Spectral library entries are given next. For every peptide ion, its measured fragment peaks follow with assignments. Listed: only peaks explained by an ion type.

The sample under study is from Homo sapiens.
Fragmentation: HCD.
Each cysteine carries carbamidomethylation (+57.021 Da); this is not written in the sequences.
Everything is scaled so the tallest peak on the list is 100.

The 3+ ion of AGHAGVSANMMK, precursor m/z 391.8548
110.0715 31 imm(H)
129.0659 6 b2
129.1024 26 y1-H2O
130.0863 18 y1-NH3
131.0816 37 int(SA-CO)
147.1128 38 y1
159.0763 21 int(SA)
186.0871 18 int(AN)
195.0877 15 int(GH)
209.1036 8 int(HA)
218.0951 10 int(NM-CO)
246.0909 27 int(NM)
248.1144 10 b3-H2O
260.1407 9 y2-H2O
266.1248 48 b3
273.1191 19 int(SAN)
278.1531 63 y2
290.6452 9 b7²⁺
317.1272 17 int(ANM)
323.1450 8 int(GHAG)
337.1617 23 b4
366.1886 16 a5
376.1696 7 b5-H2O
377.1306 12 int(NMM)
394.1804 62 b5
404.1581 9 int(SANM)
409.1936 40 y3
465.2571 39 a6
475.2394 11 b6-H2O
493.2516 62 b6
506.2100 32 y4-NH3
523.2364 100 y4
552.2851 6 a7
562.2731 36 b7-H2O
577.2460 14 y5-NH3
580.2832 35 b7
594.2739 66 y5
633.3087 7 b8-H2O
651.3196 8 b8
663.2938 6 y6-H2O
664.2800 13 y6-NH3
681.3051 69 y6
765.3633 12 b9
How sure: 99%

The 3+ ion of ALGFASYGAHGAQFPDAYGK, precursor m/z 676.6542
120.0807 59 imm(F)
129.1021 31 y1-H2O
130.0863 17 y1-NH3
136.0755 35 imm(Y)
147.1125 23 y1
157.1333 100 a2
177.1011 16 int(GF-CO)
185.1282 44 b2
186.1236 9 y2-H2O
200.1023 10 int(AQ)
204.1341 32 y2
205.0970 16 int(GF)
213.0865 9 int(PD)
242.1494 29 b3
276.1342 13 int(QF)
284.1238 13 int(PDA)
367.1972 23 y3
438.2344 32 y4
595.7821 11 y11²⁺
650.3134 48 y6
784.8562 19 y15²⁺
785.3576 22 y15²⁺+i
820.3729 22 y16²⁺
908.4220 9 y8-NH3
1053.4926 26 y10
1190.5565 14 y11
1318.6172 10 y13
How sure: 99%

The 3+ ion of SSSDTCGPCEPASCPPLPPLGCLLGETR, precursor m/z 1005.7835
133.0424 6 imm(C(cam))
167.1172 2 int(PP-CO)
169.0968 3 int(PA)
175.1188 2 y1
183.1487 6 int(PL-CO)
195.1118 5 int(PP)
211.1428 2 int(PL)
256.1275 2 int(PAS)
276.1669 11 y2
308.1963 18 int(PPL)
416.1590 5 int(TCGP)
444.1515 2 int(GPCE)
462.2285 7 y4
478.1738 2 b5
558.2978 9 y10²⁺
575.3117 2 y5
606.8231 92 y11²⁺
620.1964 2 b6-H2O
638.2133 4 b6
695.2286 2 b7
751.4233 2 y14-H2O²⁺
760.4166 58 y14²⁺
848.4174 2 y7
905.4548 11 y8
967.9789 6 y18²⁺
1018.5270 5 y9
1063.3416 5 b10-H2O
1081.3512 16 b10
1115.5858 17 y10
1195.6125 2 y11-NH3
1212.6387 100 y11
1249.4282 7 b12
1318.4583 2 b13-H2O
1336.4730 6 b13
1422.7751 10 y13
1478.4722 6 b14-H2O
1496.5001 12 b14
1519.8307 8 y14
1803.6669 5 b17
How sure: 99%

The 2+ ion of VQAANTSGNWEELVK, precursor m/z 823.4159
101.0709 6 imm(Q)
102.0558 4 imm(E)
129.1018 19 y1-H2O
130.0859 8 y1-NH3
143.0822 4 int(AA)
147.1123 23 y1
159.0916 4 imm(W)
200.1032 8 int(QA)
200.1391 14 a2
211.1076 23 b2-NH3
213.1593 6 int(LV)
228.1338 100 b2
246.1801 8 y2
271.1394 5 int(QAA)
299.1715 50 b3
342.2162 4 a4
359.2663 4 y3
370.2068 13 b4
467.2285 4 b5-NH3
488.3058 7 y4
617.3506 8 y5
654.3234 4 b7-H2O
665.3199 5 y12-H2O²⁺
764.8716 15 y14-H2O²⁺
803.4307 6 y6
917.4739 5 y7
974.4909 29 y8
1061.5244 43 y9
1144.5620 4 y10-H2O
1162.5790 33 y10
1259.5942 7 y11-NH3
1276.6136 46 y11
1330.6180 6 y12-NH3
1347.6528 37 y12
1401.6481 14 y13-NH3
1418.6902 63 y13
How sure: 99%